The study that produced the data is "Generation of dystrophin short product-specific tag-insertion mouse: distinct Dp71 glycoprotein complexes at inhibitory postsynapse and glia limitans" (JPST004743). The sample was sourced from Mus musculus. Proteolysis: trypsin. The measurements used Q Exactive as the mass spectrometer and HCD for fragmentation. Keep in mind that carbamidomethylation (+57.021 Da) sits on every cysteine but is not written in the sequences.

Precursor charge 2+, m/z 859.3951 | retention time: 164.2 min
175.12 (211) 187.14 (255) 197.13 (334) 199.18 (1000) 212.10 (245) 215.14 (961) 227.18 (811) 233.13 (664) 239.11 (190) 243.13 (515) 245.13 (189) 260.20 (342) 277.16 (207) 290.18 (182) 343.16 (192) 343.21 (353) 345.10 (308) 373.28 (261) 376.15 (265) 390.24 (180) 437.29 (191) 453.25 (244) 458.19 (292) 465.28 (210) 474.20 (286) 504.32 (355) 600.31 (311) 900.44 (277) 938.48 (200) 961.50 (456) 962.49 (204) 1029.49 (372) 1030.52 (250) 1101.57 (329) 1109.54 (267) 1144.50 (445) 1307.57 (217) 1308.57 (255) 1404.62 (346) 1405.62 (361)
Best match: ELAPYDENWFYTR(me)
Estimated confidence: uncertain
Alternatives: -
Observed mass: 1716.776 Da
Annotation: 215.14 (a2) | 243.13 (b2) | 290.18 (y2) | 376.15 (int. PYD) | 453.25 (y3) | 600.31 (y4) | 900.44 (y6) | 1029.49 (y7) | 1144.50 (y8) | 1307.57 (y9) | 1308.57 (y9 M+1) | 1404.62 (y10) | 1405.62 (y10 M+1)